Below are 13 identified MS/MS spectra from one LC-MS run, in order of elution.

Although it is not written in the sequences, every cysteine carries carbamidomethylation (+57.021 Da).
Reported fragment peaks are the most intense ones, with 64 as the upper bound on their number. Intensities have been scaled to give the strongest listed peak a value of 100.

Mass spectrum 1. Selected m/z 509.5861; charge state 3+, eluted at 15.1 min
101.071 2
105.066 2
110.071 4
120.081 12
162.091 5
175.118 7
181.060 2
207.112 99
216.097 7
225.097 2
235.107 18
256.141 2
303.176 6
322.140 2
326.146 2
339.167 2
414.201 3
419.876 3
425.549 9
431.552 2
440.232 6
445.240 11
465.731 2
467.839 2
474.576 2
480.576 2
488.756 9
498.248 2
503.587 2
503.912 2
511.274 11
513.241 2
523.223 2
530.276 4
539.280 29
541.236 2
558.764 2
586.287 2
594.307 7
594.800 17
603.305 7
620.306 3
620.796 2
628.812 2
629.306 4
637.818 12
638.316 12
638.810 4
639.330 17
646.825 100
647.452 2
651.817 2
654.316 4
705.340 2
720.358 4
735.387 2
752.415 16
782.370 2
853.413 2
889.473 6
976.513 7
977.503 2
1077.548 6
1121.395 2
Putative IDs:
  SFSQTSHLQAHQR, 0.99
Precursor error: -1.4 ppm | Observed mass: 1525.736 Da
Peak assignments: 101.07 = imm. Q | 110.07 = imm. H | 120.08 = imm. F | 175.12 = y1 | 207.11 = a2 | 216.10 = internal SQ | 225.10 = internal SH | 235.11 = b2 | 256.14 = y4^2 | 303.18 = y2 | 322.14 = b3 | 326.15 = internal TSH | 431.55 = y11^3 | 440.23 = y3 | 445.24 = y7^2 | 480.58 = y12^3 | 488.76 = y8^2 | 503.59 = parent-18^3 | 503.91 = parent-17^3 | 511.27 = y4 | 530.28 = y9-18^2 | 539.28 = y9^2 | 594.31 = y10-18^2 | 594.80 = y10-17^2 | 603.31 = y10^2 | 637.82 = y11-18^2 | 638.32 = y11-17^2 | 639.33 = y5 | 646.83 = y11^2 | 720.36 = y12^2 | 735.39 = y6-17 | 752.42 = y6 | 889.47 = y7 | 976.51 = y8 | 1077.55 = y9

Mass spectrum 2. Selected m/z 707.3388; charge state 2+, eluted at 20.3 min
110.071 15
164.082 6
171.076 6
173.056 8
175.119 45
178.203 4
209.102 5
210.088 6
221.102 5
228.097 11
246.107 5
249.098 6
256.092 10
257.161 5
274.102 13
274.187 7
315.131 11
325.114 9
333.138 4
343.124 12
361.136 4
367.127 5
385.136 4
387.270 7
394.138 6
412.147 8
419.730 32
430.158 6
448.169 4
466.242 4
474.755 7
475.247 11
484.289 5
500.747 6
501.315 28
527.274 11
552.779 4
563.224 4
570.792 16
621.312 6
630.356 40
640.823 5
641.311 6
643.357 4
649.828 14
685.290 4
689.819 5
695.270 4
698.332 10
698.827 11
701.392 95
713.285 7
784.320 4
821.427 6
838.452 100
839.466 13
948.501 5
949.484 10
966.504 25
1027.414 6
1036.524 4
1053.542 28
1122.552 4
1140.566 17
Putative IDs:
  DGTSSQHAENLVR, 0.99
Precursor error: -1.0 ppm | Observed mass: 1412.663 Da
Peak assignments: 110.07 = imm. H | 173.06 = b2 | 175.12 = y1 | 209.10 = internal HA | 246.11 = a3 | 256.09 = b3-18 | 257.16 = y2-17 | 274.10 = b3 | 274.19 = y2 | 315.13 = internal AEN | 333.14 = a4 | 343.12 = b4-18 | 361.14 = b4 | 387.27 = y3 | 419.73 = y7^2 | 430.16 = b5-18 | 448.17 = b5 | 474.76 = y8-18^2 | 475.25 = y8-17^2 | 484.29 = y4-17 | 501.32 = y4 | 527.27 = y9^2 | 570.79 = y10^2 | 621.31 = y11^2 | 630.36 = y5 | 640.82 = y12-18^2 | 641.31 = y12-17^2 | 649.83 = y12^2 | 685.29 = a7 | 695.27 = b7-18 | 698.33 = parent-18^2 | 698.83 = parent-17^2 | 701.39 = y6 | 713.29 = b7 | 784.32 = b8 | 821.43 = y7-17 | 838.45 = y7 | 948.50 = y8-18 | 949.48 = y8-17 | 966.50 = y8 | 1027.41 = b10 | 1036.52 = y9-17 | 1053.54 = y9 | 1122.55 = y10-18 | 1140.57 = y10

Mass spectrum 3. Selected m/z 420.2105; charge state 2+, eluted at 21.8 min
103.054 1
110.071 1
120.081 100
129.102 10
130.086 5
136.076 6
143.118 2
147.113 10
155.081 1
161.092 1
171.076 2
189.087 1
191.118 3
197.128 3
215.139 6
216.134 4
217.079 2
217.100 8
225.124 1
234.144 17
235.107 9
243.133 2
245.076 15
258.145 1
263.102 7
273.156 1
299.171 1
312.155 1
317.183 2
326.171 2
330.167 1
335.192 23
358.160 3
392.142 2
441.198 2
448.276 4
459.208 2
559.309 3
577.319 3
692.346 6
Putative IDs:
  FDEITSK, 0.99
Precursor error: -1.0 ppm | Observed mass: 838.406 Da
Peak assignments: 120.08 = imm. F | 129.10 = y1-18 | 130.09 = y1-17 | 147.11 = y1 | 161.09 = internal TS-28 | 171.08 = internal TS-18 | 189.09 = internal TS | 197.13 = internal IT-18 | 215.14 = internal IT | 216.13 = y2-18 | 225.12 = internal EI-18 | 234.14 = y2 | 235.11 = a2 | 243.13 = internal EI | 245.08 = internal DE | 263.10 = b2 | 317.18 = y3-18 | 335.19 = y3 | 358.16 = internal DEI | 392.14 = b3 | 448.28 = y4 | 459.21 = internal DEIT | 559.31 = y5-18 | 577.32 = y5 | 692.35 = y6

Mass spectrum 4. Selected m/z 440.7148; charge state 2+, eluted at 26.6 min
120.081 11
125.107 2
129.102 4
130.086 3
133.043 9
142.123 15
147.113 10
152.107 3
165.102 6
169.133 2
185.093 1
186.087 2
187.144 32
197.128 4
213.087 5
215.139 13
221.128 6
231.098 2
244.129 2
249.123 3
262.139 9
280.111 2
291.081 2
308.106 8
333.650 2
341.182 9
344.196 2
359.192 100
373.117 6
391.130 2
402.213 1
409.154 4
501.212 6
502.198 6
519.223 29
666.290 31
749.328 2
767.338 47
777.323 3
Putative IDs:
  ITFCPDK, 0.99
Precursor error: -1.1 ppm | Observed mass: 879.415 Da
Peak assignments: 120.08 = imm. F | 129.10 = y1-18 | 130.09 = y1-17 | 133.04 = imm. C(cam) | 147.11 = y1 | 185.09 = internal PD-28 | 187.14 = a2 | 197.13 = b2-18 | 213.09 = internal PD | 215.14 = b2 | 221.13 = internal TF-28 | 244.13 = y2-18 | 249.12 = internal TF | 262.14 = y2 | 280.11 = internal FC-28 | 308.11 = internal FC | 333.65 = y5^2 | 341.18 = y3-18 | 344.20 = b3-18 | 359.19 = y3 | 373.12 = internal CPD | 409.15 = internal TFC | 501.21 = y4-18 | 502.20 = y4-17 | 519.22 = y4 | 666.29 = y5 | 749.33 = y6-18 | 767.34 = y6

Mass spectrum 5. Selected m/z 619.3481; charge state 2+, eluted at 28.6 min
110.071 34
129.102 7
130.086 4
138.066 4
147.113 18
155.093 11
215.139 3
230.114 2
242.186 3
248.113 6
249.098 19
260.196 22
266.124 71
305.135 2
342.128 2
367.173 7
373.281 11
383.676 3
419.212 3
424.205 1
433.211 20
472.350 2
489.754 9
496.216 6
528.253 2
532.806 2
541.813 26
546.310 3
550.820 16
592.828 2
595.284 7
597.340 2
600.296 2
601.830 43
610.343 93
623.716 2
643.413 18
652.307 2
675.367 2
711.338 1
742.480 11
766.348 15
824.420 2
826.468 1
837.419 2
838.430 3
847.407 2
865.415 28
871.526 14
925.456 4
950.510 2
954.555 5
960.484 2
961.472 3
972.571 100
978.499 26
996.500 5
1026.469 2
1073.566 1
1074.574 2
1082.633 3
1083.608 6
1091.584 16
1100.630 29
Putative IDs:
  HQTEVGNVLLK, 0.99
Precursor error: -0.8 ppm | Observed mass: 1236.682 Da
Peak assignments: 110.07 = imm. H | 129.10 = y1-18 | 130.09 = y1-17 | 147.11 = y1 | 230.11 = internal QT | 242.19 = y2-18 | 248.11 = b2-18 | 249.10 = b2-17 | 260.20 = y2 | 266.12 = b2 | 367.17 = b3 | 373.28 = y3 | 383.68 = b7^2 | 424.21 = b8-18^2 | 433.21 = b8^2 | 472.35 = y4 | 489.75 = b9^2 | 496.22 = b4 | 541.81 = y10-18^2 | 550.82 = y10^2 | 595.28 = b5 | 610.34 = parent-18^2 | 643.41 = y6 | 652.31 = b6 | 742.48 = y7 | 766.35 = b7 | 837.42 = a8 | 847.41 = b8-18 | 865.42 = b8 | 871.53 = y8 | 950.51 = a9 | 954.56 = y9-18 | 960.48 = b9-18 | 961.47 = b9-17 | 972.57 = y9 | 978.50 = b9 | 1073.57 = b10-18 | 1074.57 = b10-18 isotope | 1083.61 = y10-17 | 1091.58 = b10 | 1100.63 = y10

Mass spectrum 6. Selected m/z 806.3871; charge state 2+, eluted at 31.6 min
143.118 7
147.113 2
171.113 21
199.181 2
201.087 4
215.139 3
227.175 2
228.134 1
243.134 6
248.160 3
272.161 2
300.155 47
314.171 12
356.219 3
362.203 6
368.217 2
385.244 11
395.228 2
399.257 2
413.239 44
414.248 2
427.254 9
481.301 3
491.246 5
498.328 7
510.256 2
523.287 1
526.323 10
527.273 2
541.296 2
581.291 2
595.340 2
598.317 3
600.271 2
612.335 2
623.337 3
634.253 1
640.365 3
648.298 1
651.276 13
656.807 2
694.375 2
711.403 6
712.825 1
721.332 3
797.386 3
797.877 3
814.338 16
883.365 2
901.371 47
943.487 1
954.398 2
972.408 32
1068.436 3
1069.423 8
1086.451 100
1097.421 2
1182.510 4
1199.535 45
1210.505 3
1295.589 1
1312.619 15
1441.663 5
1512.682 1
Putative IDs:
  VAELINASYCENTK, 0.99
Precursor error: -0.9 ppm | Observed mass: 1610.760 Da
Peak assignments: 143.12 = a2 | 147.11 = y1 | 171.11 = b2 | 199.18 = internal LI-28 | 201.09 = internal AE | 215.14 = internal EL-28 | 227.18 = internal LI | 228.13 = internal IN | 243.13 = internal EL | 248.16 = y2 | 272.16 = a3 | 300.16 = b3 | 314.17 = internal AEL | 356.22 = internal ELI | 362.20 = y3 | 385.24 = a4 | 395.23 = b4-18 | 413.24 = b4 | 427.25 = internal AELI | 491.25 = y4 | 498.33 = a5 | 526.32 = b5 | 600.27 = y10^2 | 623.34 = b6-17 | 634.25 = y5-17 | 640.37 = b6 | 648.30 = y11-17^2 | 651.28 = y5 | 656.81 = y11^2 | 694.38 = b7-17 | 711.40 = b7 | 712.83 = y12-17^2 | 721.33 = y12^2 | 797.39 = parent-18^2 | 797.88 = parent-17^2 | 814.34 = y6 | 883.37 = y7-18 | 901.37 = y7 | 943.49 = b9-18 | 954.40 = y8-18 | 972.41 = y8 | 1068.44 = y9-18 | 1069.42 = y9-17 | 1086.45 = y9 | 1182.51 = y10-17 | 1199.54 = y10 | 1295.59 = y11-17 | 1312.62 = y11 | 1441.66 = y12

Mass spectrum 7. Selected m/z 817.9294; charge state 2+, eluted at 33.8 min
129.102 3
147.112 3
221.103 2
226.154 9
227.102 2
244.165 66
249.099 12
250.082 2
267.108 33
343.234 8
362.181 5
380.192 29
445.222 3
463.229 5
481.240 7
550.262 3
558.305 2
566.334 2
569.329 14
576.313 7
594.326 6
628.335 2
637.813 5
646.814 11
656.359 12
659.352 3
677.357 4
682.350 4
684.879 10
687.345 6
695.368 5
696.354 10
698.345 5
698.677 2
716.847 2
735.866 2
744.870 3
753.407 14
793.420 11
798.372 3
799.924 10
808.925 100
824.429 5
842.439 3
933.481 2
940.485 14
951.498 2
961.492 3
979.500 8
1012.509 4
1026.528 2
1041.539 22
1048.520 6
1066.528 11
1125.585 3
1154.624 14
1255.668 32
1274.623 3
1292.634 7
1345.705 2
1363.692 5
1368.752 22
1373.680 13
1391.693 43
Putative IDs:
  EHLTLTFHSPEVPK, 0.99
Precursor error: -1.3 ppm | Observed mass: 1633.844 Da
Peak assignments: 129.10 = y1-18 | 147.11 = y1 | 226.15 = y2-18 | 227.10 = internal PE | 244.17 = y2 | 249.10 = b2-18 | 267.11 = b2 | 343.23 = y3 | 362.18 = b3-18 | 380.19 = b3 | 463.23 = b4-18 | 481.24 = b4 | 569.33 = y5 | 576.31 = b5-18 | 594.33 = b5 | 628.34 = y11^2 | 637.81 = b11-18^2 | 646.81 = b11^2 | 656.36 = y6 | 677.36 = b6-18 | 684.88 = y12^2 | 687.35 = b12-18^2 | 695.37 = b6 | 696.35 = b12^2 | 735.87 = b13-18^2 | 744.87 = b13^2 | 753.41 = y13^2 | 793.42 = y7 | 808.93 = parent-18^2 | 824.43 = b7-18 | 842.44 = b7 | 940.49 = y8 | 951.50 = a8 | 961.49 = b8-18 | 979.50 = b8 | 1041.54 = y9 | 1048.52 = b9-18 | 1066.53 = b9 | 1154.62 = y10 | 1255.67 = y11 | 1274.62 = b11-18 | 1292.63 = b11 | 1363.69 = a12 | 1368.75 = y12 | 1373.68 = b12-18 | 1391.69 = b12

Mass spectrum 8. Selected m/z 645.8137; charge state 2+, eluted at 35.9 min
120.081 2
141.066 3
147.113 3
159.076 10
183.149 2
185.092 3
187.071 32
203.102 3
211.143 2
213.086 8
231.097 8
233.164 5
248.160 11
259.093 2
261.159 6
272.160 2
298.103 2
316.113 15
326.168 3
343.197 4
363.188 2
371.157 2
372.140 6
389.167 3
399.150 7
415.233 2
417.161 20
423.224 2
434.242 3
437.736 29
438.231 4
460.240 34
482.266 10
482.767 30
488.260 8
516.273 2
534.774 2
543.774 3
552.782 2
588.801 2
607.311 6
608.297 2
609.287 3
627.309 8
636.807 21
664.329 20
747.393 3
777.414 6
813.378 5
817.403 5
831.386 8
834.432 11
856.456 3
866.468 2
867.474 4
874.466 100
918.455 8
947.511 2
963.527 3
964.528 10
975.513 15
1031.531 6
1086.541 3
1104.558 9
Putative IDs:
  GEETPLGFPDTK, 0.99
Precursor error: -0.9 ppm | Observed mass: 1289.613 Da
Peak assignments: 120.08 = imm. F | 147.11 = y1 | 159.08 = a2 | 183.15 = internal PL-28 | 185.09 = internal PD-28 | 187.07 = b2 | 203.10 = internal ET-28 | 211.14 = internal PL | 213.09 = internal PD | 231.10 = internal ET | 248.16 = y2 | 259.09 = internal EE | 298.10 = b3-18 | 316.11 = b3 | 363.19 = y3 | 389.17 = a4 | 399.15 = b4-18 | 415.23 = internal PLGF | 417.16 = b4 | 437.74 = y8^2 | 460.24 = y4 | 488.26 = y9^2 | 543.77 = y10-18^2 | 552.78 = y10^2 | 607.31 = y5 | 608.30 = y11-18^2 | 609.29 = b6-18 | 627.31 = internal PLGFPD | 636.81 = parent-18^2 | 664.33 = y6 | 777.41 = y7 | 813.38 = b8-18 | 831.39 = b8 | 856.46 = y8-18 | 874.47 = y8 | 975.51 = y9 | 1086.54 = y10-18 | 1104.56 = y10

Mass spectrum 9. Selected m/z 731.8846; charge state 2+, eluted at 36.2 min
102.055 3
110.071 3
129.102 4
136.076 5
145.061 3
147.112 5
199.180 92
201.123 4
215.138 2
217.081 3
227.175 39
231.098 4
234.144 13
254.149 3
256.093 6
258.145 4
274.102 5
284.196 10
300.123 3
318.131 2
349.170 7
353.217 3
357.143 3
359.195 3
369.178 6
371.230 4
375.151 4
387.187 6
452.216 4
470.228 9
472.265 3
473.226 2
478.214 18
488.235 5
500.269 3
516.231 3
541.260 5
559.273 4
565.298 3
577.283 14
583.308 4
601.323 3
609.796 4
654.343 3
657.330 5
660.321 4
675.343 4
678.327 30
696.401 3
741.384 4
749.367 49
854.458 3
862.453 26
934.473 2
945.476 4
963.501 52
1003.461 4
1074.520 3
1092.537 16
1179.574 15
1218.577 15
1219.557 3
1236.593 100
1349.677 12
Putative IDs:
  ILGSETLATVEDSK, 0.99
Precursor error: -1.1 ppm | Observed mass: 1461.755 Da
Peak assignments: 102.06 = imm. E | 129.10 = y1-18 | 145.06 = internal GS | 147.11 = y1 | 199.18 = a2 | 201.12 = internal TV | 215.14 = internal TL | 217.08 = internal SE | 227.18 = b2 | 231.10 = internal ET | 234.14 = y2 | 256.09 = internal GSE-18 | 258.15 = internal LGS | 274.10 = internal GSE | 284.20 = b3 | 318.13 = internal SET | 349.17 = y3 | 353.22 = b4-18 | 371.23 = b4 | 375.15 = internal GSET | 387.19 = internal LGSE | 478.21 = y4 | 500.27 = b5 | 559.27 = y5-18 | 577.28 = y5 | 583.31 = b6-18 | 601.32 = b6 | 609.80 = y12-18^2 | 660.32 = y6-18 | 675.34 = y13^2 | 678.33 = y6 | 696.40 = b7-18 | 749.37 = y7 | 862.45 = y8 | 945.48 = y9-18 | 963.50 = y9 | 1074.52 = y10-18 | 1092.54 = y10 | 1179.57 = y11 | 1218.58 = y12-18 | 1219.56 = y12-17 | 1236.59 = y12 | 1349.68 = y13

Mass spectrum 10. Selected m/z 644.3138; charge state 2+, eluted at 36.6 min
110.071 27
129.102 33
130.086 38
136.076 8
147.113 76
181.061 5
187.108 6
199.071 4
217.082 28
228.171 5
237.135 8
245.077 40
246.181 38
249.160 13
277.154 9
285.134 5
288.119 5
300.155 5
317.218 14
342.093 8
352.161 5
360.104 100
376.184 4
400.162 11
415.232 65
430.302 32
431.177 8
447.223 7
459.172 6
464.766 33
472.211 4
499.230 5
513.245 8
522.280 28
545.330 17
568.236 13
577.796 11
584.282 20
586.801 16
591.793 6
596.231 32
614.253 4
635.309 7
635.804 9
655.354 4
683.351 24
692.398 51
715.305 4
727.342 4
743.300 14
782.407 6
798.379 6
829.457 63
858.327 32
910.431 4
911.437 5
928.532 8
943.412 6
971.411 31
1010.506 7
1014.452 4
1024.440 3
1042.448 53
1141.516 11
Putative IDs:
  DEDVHFDLAVK, 0.99
Precursor error: -1.0 ppm | Observed mass: 1286.613 Da
Peak assignments: 110.07 = imm. H | 129.10 = y1-18 | 130.09 = y1-17 | 147.11 = y1 | 217.08 = a2 | 228.17 = y2-18 | 237.14 = internal VH | 245.08 = b2 | 246.18 = y2 | 285.13 = internal HF | 300.16 = internal DLA | 317.22 = y3 | 342.09 = b3-18 | 352.16 = internal DVH | 360.10 = b3 | 376.18 = internal FDL | 400.16 = internal HFD | 415.23 = y7^2 | 430.30 = y4 | 431.18 = a4 | 447.22 = internal FDLA | 459.17 = b4 | 464.77 = y8^2 | 499.23 = internal DVHF | 513.25 = internal HFDL | 522.28 = y9^2 | 545.33 = y5 | 568.24 = a5 | 577.80 = y10-18^2 | 586.80 = y10^2 | 596.23 = b5 | 635.31 = parent-18^2 | 635.80 = parent-17^2 | 692.40 = y6 | 715.31 = a6 | 743.30 = b6 | 829.46 = y7 | 858.33 = b7 | 928.53 = y8 | 943.41 = a8 | 971.41 = b8 | 1014.45 = a9 | 1024.44 = b9-18 | 1042.45 = b9 | 1141.52 = b10

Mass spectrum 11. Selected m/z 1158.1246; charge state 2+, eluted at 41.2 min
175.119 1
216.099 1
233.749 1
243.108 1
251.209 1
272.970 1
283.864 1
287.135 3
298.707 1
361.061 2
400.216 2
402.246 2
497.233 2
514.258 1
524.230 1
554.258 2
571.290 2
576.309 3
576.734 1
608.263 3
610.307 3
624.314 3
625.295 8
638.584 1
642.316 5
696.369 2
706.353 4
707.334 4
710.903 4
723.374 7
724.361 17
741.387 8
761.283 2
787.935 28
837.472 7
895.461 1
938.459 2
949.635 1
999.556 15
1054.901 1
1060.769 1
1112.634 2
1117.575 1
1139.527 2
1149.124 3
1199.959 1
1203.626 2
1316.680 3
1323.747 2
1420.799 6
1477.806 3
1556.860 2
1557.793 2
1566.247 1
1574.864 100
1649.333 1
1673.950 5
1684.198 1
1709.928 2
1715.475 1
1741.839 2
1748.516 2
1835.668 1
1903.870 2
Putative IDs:
  NTALNGAVPGPPNLPGQTTIQVR, 0.99
Precursor error: -2.0 ppm | Observed mass: 2314.235 Da
Peak assignments: 175.12 = y1 | 216.10 = b2 | 243.11 = internal NGA | 287.14 = b3 | 400.22 = b4 | 402.25 = y3 | 497.23 = b5-17 | 514.26 = b5 | 554.26 = b6-17 | 571.29 = b6 | 624.31 = b7-18 | 625.30 = b7-17 | 642.32 = b7 | 710.90 = y13^2 | 723.37 = b8-18 | 724.36 = b8-17 | 741.39 = b8 | 787.94 = y15^2 | 837.47 = y16^2 | 895.46 = b10 | 999.56 = y9 | 1112.63 = y10 | 1149.12 = parent-18^2 | 1203.63 = b13 | 1316.68 = b14 | 1323.75 = y12 | 1420.80 = y13 | 1477.81 = y14 | 1556.86 = y15-18 | 1574.86 = y15 | 1673.95 = y16

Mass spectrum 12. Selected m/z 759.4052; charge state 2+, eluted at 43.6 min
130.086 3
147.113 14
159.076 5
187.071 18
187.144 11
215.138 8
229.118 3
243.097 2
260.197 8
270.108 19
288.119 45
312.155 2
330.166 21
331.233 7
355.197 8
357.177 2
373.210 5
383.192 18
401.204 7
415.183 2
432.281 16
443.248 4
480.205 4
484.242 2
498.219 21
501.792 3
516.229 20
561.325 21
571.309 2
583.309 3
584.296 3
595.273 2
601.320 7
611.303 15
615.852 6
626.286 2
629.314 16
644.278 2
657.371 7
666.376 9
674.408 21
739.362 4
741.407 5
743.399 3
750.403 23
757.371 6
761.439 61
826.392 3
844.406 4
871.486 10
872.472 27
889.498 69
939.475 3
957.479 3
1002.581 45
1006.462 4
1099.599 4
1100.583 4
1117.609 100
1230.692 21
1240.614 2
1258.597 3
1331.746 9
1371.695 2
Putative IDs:
  GETLDIQSLETAIK, 0.99
Precursor error: -1.7 ppm | Observed mass: 1516.796 Da
Peak assignments: 130.09 = y1-17 | 147.11 = y1 | 159.08 = a2 | 187.07 = b2 | 187.14 = internal TL-28 | 215.14 = internal TL | 229.12 = internal LD | 260.20 = y2 | 270.11 = b3-18 | 288.12 = b3 | 312.16 = internal TLD-18 | 330.17 = internal TLD | 331.23 = y3 | 357.18 = internal DIQ | 373.21 = a4 | 383.19 = b4-18 | 401.20 = b4 | 432.28 = y4 | 443.25 = internal TLDI | 498.22 = b5-18 | 501.79 = y9^2 | 516.23 = b5 | 561.33 = y5 | 601.32 = a6 | 611.30 = b6-18 | 615.85 = y11^2 | 629.31 = b6 | 666.38 = y12^2 | 674.41 = y6 | 739.36 = b7-18 | 750.40 = parent-18^2 | 757.37 = b7 | 761.44 = y7 | 826.39 = b8-18 | 844.41 = b8 | 871.49 = y8-18 | 872.47 = y8-17 | 889.50 = y8 | 939.48 = b9-18 | 957.48 = b9 | 1002.58 = y9 | 1099.60 = y10-18 | 1100.58 = y10-17 | 1117.61 = y10 | 1230.69 = y11 | 1240.61 = b12-18 | 1331.75 = y12 | 1371.70 = b13

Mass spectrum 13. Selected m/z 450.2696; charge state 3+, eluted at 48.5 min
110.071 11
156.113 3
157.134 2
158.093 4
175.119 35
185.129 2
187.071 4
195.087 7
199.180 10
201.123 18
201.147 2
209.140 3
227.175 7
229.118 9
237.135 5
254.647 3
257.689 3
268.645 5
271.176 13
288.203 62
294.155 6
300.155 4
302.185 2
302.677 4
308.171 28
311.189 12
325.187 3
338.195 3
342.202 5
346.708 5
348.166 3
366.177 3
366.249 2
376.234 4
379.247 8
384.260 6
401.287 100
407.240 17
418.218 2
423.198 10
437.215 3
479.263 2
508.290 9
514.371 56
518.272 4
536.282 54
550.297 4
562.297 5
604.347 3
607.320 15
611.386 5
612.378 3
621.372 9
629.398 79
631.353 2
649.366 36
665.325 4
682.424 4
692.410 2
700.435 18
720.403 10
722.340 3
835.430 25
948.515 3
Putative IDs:
  LGHVELADLLLR, 0.99
Precursor error: -0.3 ppm | Observed mass: 1347.787 Da
Peak assignments: 110.07 = imm. H | 157.13 = internal LA-28 | 158.09 = y1-17 | 175.12 = y1 | 185.13 = internal LA | 187.07 = internal AD | 195.09 = internal GH | 199.18 = internal LL-28 | 201.12 = internal VE-28 | 201.15 = y3^2 | 209.14 = internal HV-28 | 227.18 = internal LL | 229.12 = internal VE | 237.14 = internal HV | 257.69 = y4^2 | 268.65 = b5^2 | 271.18 = y2-17 | 288.20 = y2 | 294.16 = internal GHV | 300.16 = internal LAD | 308.17 = b3 | 325.19 = b6^2 | 342.20 = internal VEL | 348.17 = internal HVE-18 | 366.18 = internal HVE | 379.25 = a4 | 384.26 = y3-17 | 401.29 = y3 | 407.24 = b4 | 418.22 = b8^2 | 423.20 = internal GHVE | 479.26 = internal HVEL | 508.29 = a5 | 514.37 = y4 | 518.27 = b5-18 | 536.28 = b5 | 611.39 = y5-18 | 621.37 = a6 | 629.40 = y5 | 631.35 = b6-18 | 649.37 = b6 | 682.42 = y6-18 | 692.41 = a7 | 700.44 = y6 | 720.40 = b7 | 835.43 = b8 | 948.52 = b9

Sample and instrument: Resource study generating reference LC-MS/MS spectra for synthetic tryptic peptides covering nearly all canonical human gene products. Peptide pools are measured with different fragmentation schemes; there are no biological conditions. The technique used to fragment the peptides was HCD. Material: synthetic peptides.